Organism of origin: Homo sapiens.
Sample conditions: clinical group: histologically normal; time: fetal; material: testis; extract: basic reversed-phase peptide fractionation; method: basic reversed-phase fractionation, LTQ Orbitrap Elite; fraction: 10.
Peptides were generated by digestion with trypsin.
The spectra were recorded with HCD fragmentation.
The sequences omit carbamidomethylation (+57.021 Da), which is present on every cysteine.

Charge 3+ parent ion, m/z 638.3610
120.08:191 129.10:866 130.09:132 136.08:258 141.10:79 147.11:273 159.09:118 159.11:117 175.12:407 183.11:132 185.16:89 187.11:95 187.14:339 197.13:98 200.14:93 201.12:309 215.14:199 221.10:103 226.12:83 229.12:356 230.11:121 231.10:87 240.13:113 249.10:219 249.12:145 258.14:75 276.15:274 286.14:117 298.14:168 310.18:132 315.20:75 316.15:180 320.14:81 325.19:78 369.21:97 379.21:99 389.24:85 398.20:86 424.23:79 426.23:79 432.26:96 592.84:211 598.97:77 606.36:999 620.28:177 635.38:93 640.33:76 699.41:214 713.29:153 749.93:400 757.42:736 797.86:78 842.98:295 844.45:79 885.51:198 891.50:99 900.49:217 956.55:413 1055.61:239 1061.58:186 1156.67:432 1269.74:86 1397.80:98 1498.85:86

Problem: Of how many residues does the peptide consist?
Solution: It has 18 residues.

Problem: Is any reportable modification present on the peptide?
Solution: No modifications to list.

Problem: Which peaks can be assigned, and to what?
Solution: 147.11 y1 +K; 276.15 y2 +E; 432.26 y3 +R; 379.21 y6^2 +PLD; 885.51 y7 +K; 956.55 y8 +A; 1055.61 y9 +V; 1269.74 y11 +IT; 635.38 y11^2; 1397.80 y13 +GA; 699.41 y13^2; 1498.85 y14 +T; 749.93 y14^2; 842.98 y16^2 +SV; 900.49 y17^2 +D; 229.12 b2 +ID; 316.15 b3 +S; 1156.67 b12; 129.10 y1-H2O; 130.09 y1-NH3; 258.14 y2-H2O; 891.50 y17-H2O^2; 298.14 b3-H2O; 201.12 a2; 159.11 internal SV-CO; 187.11 internal SV; 187.14 internal IT-CO; 197.13 internal IT-H2O; 200.14 internal AK; 215.14 internal IT; 230.11 internal TGA

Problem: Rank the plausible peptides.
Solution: IDSVTGAITVAKPLDREK [confident]

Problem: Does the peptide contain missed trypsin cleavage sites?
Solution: 1: after R16.

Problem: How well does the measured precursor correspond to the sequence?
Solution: Calculated m/z: 638.3616; error: -0.9 ppm.

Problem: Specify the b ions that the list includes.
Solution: b2, b3 and b12.

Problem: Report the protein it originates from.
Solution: Protocadherin Fat 4 (FAT4, Q6V0I7), residues 2204 to 2221.